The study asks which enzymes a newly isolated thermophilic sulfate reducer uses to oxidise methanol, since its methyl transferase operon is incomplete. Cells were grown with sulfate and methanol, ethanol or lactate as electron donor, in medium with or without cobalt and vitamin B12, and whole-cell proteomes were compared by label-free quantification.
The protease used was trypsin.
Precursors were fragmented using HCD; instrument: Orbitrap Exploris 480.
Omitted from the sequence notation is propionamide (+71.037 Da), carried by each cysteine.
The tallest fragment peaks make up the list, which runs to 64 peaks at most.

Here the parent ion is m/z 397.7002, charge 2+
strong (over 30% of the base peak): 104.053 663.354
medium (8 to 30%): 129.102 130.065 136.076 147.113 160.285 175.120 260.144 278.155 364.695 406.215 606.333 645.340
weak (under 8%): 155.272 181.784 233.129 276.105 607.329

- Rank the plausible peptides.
  MGSLGAMK
Chance of being right: 99%

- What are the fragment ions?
  663.354 y7+; 104.053 M immonium; 606.333 y6+; 406.215 y4+; 278.155 y2+; 147.113 y1+; 645.340 y7-H2O+; 129.102 y1-H2O+; 260.144 y2-H2O+; 276.105 b3+

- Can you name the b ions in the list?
  b3.

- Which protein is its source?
  Inosine-5'-monophosphate dehydrogenase (guaB, A0A6N7IMK2, Desulfofundulus thermobenzoicus), residues 388 to 395 (not unique: other genes encoding it, 1).

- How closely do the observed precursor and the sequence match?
  The m/z calculates to 397.6986, so the error is +4.0 ppm.

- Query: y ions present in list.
  y1, y2, y4, y6 and y7.